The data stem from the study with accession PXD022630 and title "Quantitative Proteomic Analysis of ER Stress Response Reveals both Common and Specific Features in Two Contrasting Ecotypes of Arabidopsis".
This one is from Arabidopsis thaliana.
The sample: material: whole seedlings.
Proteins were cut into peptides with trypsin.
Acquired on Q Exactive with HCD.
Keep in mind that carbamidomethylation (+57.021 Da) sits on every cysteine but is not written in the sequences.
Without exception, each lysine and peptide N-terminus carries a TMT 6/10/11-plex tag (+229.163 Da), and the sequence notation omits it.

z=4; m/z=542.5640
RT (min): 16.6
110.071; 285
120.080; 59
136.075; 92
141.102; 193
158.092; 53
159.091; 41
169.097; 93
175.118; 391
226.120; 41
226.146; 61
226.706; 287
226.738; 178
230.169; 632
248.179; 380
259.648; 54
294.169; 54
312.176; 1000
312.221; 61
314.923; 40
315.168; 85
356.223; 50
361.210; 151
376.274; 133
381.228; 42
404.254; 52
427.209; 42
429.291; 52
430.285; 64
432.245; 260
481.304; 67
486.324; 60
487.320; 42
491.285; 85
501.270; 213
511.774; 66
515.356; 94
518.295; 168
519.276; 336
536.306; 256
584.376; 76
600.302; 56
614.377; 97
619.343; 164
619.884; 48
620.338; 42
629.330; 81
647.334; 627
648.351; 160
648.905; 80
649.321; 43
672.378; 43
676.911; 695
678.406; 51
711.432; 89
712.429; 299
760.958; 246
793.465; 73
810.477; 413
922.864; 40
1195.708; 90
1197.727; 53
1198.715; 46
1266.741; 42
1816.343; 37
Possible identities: {"MASQPAGGAKPPTVQIR": 0.99}
PTMs: only the fixed ones | Molecular formula: C89[13C]8H165N25[15N]2O26S | Matched intensity: 53% | Bonds covered: 10 of 16 | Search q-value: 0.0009 | Protein match: Ras-related protein RABD2b (RABD2B, Q9FPJ4) | Taxon: Arabidopsis thaliana | Residues whose order the peaks leave open: P11-I16
Labelled peaks: PA-CO internal (141.10), y1-NH3 (158.09), PA internal (169.10), y1 (175.12), QP internal (226.12), whole tag (230.17), b1 (361.21), a2 (404.25), b2 (432.25), GAK internal (486.32), a3 (491.29), b3-H2O (501.27), b3 (519.28), y8^2 (584.38), a4 (619.34), y9^2 (619.88), a4+i (620.34), b4-H2O (629.33), b4 (647.33), y11^2 (676.91), PAGGAK internal (711.43), y12^2 (712.43), y13^2 (760.96), y7 (810.48)